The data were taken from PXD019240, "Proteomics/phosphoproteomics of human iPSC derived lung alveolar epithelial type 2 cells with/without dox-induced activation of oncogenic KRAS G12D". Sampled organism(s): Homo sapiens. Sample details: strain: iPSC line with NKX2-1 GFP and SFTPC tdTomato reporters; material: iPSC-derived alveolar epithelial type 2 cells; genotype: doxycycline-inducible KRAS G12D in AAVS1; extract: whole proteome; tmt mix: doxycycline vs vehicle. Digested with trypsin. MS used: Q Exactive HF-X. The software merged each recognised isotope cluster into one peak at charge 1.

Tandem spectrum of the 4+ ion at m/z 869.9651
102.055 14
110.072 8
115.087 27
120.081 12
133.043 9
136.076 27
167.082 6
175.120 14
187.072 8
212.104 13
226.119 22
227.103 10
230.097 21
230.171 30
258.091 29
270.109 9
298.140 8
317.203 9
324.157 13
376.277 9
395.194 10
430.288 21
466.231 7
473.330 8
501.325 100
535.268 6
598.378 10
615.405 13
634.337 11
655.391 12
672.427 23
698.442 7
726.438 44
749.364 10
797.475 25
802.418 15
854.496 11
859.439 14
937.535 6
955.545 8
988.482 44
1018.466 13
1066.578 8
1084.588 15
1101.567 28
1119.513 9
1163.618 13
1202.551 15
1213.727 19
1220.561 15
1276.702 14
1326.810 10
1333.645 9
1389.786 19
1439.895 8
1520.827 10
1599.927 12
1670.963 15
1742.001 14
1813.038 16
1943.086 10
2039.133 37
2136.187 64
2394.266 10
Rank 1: [+229.1629]-SLAPQAGTEPC[+57.0215]PPEAAAC[+57.0215]LLGGSK[+229.1629]PVNLGR, almost certain
Mods: a TMT 6/10/11-plex tag on the N-terminus, carbamidomethylation on C11, carbamidomethylation on C18 and a TMT 6/10/11-plex tag on K24 | Precursor mass error: -0.2 ppm | Protein: Cation-independent mannose-6-phosphate receptor (IGF2R, P11717) | Precursor neutral mass: 3475.831 Da | Stretches of unproven order: P10-C11, P13-E14, G21-K24, P25-G29
Ions assigned: {"175.120": "y1+", "655.391": "y6+", "1213.727": "y10+", "1326.810": "y11+", "1439.895": "y12+", "1599.927": "y13+", "1670.963": "y14+", "1742.001": "y15+", "1813.038": "y16+", "2039.133": "y18+", "2136.187": "y19+", "317.203": "b1+", "430.288": "b2+", "501.325": "b3+", "598.378": "b4+", "726.438": "b5+", "797.475": "b6+", "854.496": "b7+", "955.545": "b8+", "1084.588": "b9+", "937.535": "b8-H2O+", "1066.578": "b9-H2O+", "473.330": "a3+", "698.442": "a5+", "226.119": "int. PQ", "227.103": "int. EP", "230.097": "int. PC[+57.0215]-CO", "258.091": "int. PC[+57.0215]", "298.140": "int. PEA", "324.157": "int. PPE", "395.194": "int. PPEA", "466.231": "int. PPEAA", "102.055": "Imm-E", "133.043": "Imm-C(cam)", "230.171": "tag ion"}